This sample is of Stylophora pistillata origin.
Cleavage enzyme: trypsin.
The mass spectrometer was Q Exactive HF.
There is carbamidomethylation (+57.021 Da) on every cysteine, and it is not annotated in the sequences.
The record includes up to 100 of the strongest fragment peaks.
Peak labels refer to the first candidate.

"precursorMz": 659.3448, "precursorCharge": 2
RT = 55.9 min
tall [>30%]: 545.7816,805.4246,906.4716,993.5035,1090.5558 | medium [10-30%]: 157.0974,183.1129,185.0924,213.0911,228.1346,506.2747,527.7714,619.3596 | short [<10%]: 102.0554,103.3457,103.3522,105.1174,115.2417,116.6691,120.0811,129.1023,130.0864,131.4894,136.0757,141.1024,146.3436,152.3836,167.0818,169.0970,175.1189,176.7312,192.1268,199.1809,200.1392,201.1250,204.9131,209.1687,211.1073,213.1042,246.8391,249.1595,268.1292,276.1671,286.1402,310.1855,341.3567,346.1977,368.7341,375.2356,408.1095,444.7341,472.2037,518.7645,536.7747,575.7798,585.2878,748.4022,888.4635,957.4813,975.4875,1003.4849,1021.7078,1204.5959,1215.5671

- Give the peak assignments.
  y1: 175.1189
y2: 276.1671
y3: 375.2356
y4: 506.2747
y5: 619.3596
y6: 748.4022
y7: 805.4246
y8: 906.4716
y9: 993.5035
y10: 1090.5558
y10(2+): 545.7816
y11: 1204.5959
b2: 228.1346
y8-H2O: 888.4635
y8-H2O(2+): 444.7341
y9-H2O: 975.4875
y10-H2O(2+): 536.7747
b2-NH3: 211.1073
a2: 200.1392
int(PS-CO): 157.0974
int(PS-H2O): 167.0818
int(VT-H2O): 183.1129
int(PS): 185.0924
int(VT): 201.1250
int(PST-H2O): 268.1292
int(PST): 286.1402
int(PSTGE): 472.2037
int(PSTGEI): 585.2878
immonium E: 102.0554

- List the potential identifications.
    INPSTGEIMVTR | very high, 99%

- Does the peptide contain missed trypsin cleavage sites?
  Zero.

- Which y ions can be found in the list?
  y1, y2, y3, y4, y5, y6, y7, y8, y9, y10 and y11.

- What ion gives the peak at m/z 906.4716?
  It is y8 at m/z 906.4716: the last 8 residues (TGEIMVTR), charge 1+.